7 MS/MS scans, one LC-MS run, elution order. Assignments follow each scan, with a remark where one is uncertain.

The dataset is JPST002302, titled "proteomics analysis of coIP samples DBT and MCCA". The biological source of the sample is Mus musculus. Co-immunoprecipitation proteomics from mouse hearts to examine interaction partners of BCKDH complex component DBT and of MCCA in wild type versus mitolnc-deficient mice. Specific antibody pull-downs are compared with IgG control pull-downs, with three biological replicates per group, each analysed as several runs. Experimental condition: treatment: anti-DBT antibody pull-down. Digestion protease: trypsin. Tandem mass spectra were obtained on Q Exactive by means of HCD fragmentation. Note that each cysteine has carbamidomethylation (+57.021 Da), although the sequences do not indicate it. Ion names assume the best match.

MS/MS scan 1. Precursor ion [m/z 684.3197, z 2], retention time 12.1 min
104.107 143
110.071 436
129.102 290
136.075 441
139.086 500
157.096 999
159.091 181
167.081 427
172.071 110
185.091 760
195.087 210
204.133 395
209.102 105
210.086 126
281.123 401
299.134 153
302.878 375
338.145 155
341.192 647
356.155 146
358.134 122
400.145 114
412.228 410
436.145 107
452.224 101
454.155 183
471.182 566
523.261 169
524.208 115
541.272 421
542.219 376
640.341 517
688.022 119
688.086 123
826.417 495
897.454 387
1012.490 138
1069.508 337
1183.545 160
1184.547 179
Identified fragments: 204.133 [y2], 341.192 [y3], 412.228 [y4], 541.272 [y5], 640.341 [y6], 826.417 [y7], 897.454 [y8], 1012.490 [y9], 1069.508 [y10], 1183.545 [y11], 185.091 [b2], 299.134 [b3], 356.155 [b4], 471.182 [b5], 542.219 [b6], 129.102 [y1-H2O], 523.261 [y5-H2O], 167.081 [b2-H2O], 281.123 [b3-H2O], 338.145 [b4-H2O], 454.155 [b5-NH3], 524.208 [b6-H2O], 157.096 [a2], 172.071 [internal NG], 195.087 [internal HG], 209.102 [internal AH], 358.134 [internal NGDA], 110.071 [H immonium], 159.091 [W immonium], 1184.547 [y11 isotope]
Likeliest peptide: (+26.02)-ASNGDAWVEAHGK (prob. 0.90)
Calculated mass: 1366.6266 Da

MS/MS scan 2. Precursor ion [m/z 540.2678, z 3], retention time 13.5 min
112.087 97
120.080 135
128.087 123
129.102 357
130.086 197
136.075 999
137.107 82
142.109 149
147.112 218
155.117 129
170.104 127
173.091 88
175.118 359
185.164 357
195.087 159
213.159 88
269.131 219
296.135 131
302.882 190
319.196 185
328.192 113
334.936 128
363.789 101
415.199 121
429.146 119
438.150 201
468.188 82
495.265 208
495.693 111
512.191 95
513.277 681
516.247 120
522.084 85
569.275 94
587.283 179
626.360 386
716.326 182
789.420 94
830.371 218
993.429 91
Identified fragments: 147.112 [y1], 319.196 [y3], 513.277 [y5], 626.360 [y6], 789.420 [y7], 415.199 [b3], 516.247 [b4], 587.283 [b5], 716.326 [b6], 830.371 [b7], 993.429 [b8], 129.102 [y1-H2O], 130.086 [y1-NH3], 495.265 [y5-H2O], 269.131 [b2-NH3], 569.275 [b5-H2O], 173.091 [internal TA], 195.087 [internal GH], 296.135 [internal GHT], 136.075 [Y immonium]
Likeliest peptide: (+26.02)-MKETAENYLGHTAK (prob. 0.90)
Calculated mass: 1617.7821 Da

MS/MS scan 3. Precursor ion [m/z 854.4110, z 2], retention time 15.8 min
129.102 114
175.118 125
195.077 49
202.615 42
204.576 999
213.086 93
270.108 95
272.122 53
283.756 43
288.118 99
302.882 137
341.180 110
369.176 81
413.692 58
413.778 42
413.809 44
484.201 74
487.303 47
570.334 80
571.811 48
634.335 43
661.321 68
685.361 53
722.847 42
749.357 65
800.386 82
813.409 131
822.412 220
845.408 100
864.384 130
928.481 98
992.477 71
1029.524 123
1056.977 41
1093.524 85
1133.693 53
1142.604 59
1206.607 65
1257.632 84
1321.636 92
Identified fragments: 175.118 [y1], 634.335 [y5], 749.357 [y6], 864.384 [y7], 992.477 [y8], 1093.524 [y9], 1206.607 [y10], 1321.636 [y11], 661.321 [y11^2], 288.118 [b3], 570.334 [y5-CH4SO], 685.361 [y6-CH4SO], 800.386 [y7-CH4SO], 928.481 [y8-CH4SO], 1029.524 [y9-CH4SO], 1142.604 [y10-CH4SO], 1257.632 [y11-CH4SO], 213.086 [b2-H2O], 270.108 [b3-H2O], 369.176 [b4-H2O], 484.201 [b5-H2O], 822.412 [precursor-CH4SO^2], 845.408 [precursor-H2O^2], 272.122 [internal GVD]
Likeliest peptide: ETGVDLTKDN(+0.98)M(+15.99)ALQR (prob. 0.95)
Calculated mass: 1706.8145 Da

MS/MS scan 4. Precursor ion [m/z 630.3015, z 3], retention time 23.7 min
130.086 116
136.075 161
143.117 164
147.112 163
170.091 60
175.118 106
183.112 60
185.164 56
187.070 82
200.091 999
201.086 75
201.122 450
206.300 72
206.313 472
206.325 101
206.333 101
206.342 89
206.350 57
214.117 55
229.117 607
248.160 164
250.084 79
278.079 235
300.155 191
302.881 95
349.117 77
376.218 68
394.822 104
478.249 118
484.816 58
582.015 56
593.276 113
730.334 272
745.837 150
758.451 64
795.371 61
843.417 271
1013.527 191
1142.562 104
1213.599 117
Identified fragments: 147.112 [y1], 248.160 [y2], 478.249 [y4], 593.276 [y5], 730.334 [y6], 843.417 [y7], 1013.527 [y9], 1142.562 [y10], 1213.599 [y11], 745.837 [y13^2], 795.371 [y14^2], 229.117 [b2], 300.155 [b3], 130.086 [y1-NH3], 201.122 [a2], 187.070 [internal EG], 201.086 [internal EA], 214.117 [internal VN], 250.084 [internal NM(+31.99)-CO], 278.079 [internal NM(+31.99)], 349.117 [internal NM(+31.99)A]
Likeliest peptide: VEAVNM(+31.99)AEGIIHDTETK (prob. 0.90)
Calculated mass: 1887.8884 Da

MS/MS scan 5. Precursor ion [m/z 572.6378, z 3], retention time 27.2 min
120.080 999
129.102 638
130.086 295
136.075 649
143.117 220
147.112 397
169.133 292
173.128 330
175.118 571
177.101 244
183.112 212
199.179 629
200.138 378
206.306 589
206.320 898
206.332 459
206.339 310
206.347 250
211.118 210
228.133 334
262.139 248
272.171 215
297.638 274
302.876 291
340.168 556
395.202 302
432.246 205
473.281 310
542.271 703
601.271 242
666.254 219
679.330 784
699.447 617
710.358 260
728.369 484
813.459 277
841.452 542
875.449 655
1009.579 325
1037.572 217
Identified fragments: none made
Likeliest peptide: no peptide assigned

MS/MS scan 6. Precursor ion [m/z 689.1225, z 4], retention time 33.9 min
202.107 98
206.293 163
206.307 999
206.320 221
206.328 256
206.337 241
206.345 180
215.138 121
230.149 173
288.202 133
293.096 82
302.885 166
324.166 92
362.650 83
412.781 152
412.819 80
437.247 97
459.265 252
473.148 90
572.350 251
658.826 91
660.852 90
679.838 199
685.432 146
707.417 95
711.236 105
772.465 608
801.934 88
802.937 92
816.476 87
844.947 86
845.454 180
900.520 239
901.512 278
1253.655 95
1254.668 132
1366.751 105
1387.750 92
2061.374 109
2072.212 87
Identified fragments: 288.202 [y2], 459.265 [y4], 572.350 [y5], 685.432 [y6], 772.465 [y7], 900.520 [y8], 1253.655 [y11], 1366.751 [y12], 801.934 [y14^2], 845.454 [y15^2], 660.852 [y23^4], 215.138 [b2], 324.166 [internal SHV], 437.247 [internal LSHV], 1254.668 [y11 isotope]
Likeliest peptide: ITKFENAFLSHVISQ(+0.98)HQSLLGNIR (prob. 0.50); else ITKFENAFLSHVISQHQ(+0.98)SLLGNIR (prob. 0.35)
The fragments leave the site open.

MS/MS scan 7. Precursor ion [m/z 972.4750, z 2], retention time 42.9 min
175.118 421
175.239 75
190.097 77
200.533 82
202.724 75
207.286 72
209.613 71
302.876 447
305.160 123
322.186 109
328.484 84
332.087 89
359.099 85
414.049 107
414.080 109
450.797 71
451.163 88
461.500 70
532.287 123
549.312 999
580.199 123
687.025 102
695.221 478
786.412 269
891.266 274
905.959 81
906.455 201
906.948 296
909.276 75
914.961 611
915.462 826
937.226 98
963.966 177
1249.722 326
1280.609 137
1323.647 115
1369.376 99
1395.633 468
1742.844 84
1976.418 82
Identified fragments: none made
Likeliest peptide: no confident match